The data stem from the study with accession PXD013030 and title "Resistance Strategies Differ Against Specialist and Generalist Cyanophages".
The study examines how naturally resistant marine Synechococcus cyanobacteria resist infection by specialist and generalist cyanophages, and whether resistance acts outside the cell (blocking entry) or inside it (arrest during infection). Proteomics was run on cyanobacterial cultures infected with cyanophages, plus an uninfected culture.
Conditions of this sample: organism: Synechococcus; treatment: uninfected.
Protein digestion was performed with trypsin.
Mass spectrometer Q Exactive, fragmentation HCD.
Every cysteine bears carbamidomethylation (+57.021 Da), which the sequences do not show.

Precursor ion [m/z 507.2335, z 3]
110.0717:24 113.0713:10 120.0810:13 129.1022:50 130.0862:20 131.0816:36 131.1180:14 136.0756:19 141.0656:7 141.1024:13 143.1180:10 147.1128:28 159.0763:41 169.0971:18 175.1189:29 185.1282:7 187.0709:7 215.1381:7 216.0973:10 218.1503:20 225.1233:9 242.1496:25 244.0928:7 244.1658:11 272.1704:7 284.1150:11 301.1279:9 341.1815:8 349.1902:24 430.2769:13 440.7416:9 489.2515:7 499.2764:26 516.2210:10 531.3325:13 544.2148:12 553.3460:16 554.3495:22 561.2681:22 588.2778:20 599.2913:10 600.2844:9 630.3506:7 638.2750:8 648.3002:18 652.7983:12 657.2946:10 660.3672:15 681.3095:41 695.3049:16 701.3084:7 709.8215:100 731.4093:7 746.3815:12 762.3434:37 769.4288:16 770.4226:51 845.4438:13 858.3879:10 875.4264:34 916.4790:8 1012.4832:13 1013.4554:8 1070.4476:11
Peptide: TGGEYHLNSPDMAK
Certainty: near certain, 99%
Chemical formula: C64H98N18O23S
Precursor mass error: +0.9 ppm
Explained intensity: 54%
Bonds covered: 12 of 13
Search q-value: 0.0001
Neutral mass: 1518.679 Da
Order taken from the database: P10-D11
Interpreted peaks:
110.0717 imm H
129.1022 y1-H2O
130.0862 y1-NH3
131.0816 a2
136.0756 imm Y
141.0656 b2-H2O
147.1128 y1
159.0763 b2
187.0709 int GE
216.0973 b3
218.1503 y2
244.0928 int GGE
301.1279 int YH
349.1902 y3
561.2681 y5
588.2778 y10 2+
648.3002 y6
652.7983 y11 2+
681.3095 y12 2+
701.3084 y13-NH3 2+
709.8215 y13 2+
762.3434 y7
875.4264 y8
1012.4832 y9